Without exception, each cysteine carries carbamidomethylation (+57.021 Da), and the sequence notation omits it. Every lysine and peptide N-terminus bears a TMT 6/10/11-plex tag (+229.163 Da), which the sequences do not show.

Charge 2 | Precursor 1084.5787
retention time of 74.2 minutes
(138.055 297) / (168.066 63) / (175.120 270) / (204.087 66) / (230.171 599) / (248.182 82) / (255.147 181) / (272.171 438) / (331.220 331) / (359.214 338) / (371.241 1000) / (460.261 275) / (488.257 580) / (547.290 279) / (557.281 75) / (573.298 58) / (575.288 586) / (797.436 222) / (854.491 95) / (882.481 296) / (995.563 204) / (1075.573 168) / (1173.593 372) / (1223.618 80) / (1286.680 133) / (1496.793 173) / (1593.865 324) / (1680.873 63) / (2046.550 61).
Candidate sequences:
* EESPPLIGQQSTVSDVPR (confidence 99%)
Calculated mass: 2167.1324 Da
Explained intensity: 90%
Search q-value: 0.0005
Source protein: Fibronectin (FN1, A0ABI7ZUC0)
Position in protein: 1526-1543
Order taken from the database: P4-L6, G8-T12, S14-D15
Fragment assignments:
m/z 175.12: y1 +R
m/z 272.17: y2 +P
m/z 371.24: y3 +V
m/z 573.30: y5 +SD
m/z 1173.59: y11
m/z 1286.68: y12 +I
m/z 1593.87: y15 +PPL
m/z 797.44: y15 2+
m/z 1680.87: y16 +S
m/z 359.21: b1 +E
m/z 488.26: b2 +E
m/z 575.29: b3 +S
m/z 882.48: b6 +PPL
m/z 995.56: b7 +I
m/z 1496.79: b12
m/z 255.15: y2-NH3
m/z 557.28: b3-H2O
m/z 331.22: a1
m/z 460.26: a2
m/z 547.29: a3
m/z 1075.57: precursor-H2O 2+
m/z 230.17: intact tag

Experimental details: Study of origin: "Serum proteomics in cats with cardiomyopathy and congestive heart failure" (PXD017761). The sample was obtained from Felis catus. Experimental condition: material: serum. Digestion protease: trypsin. Spectra were acquired on Q Exactive.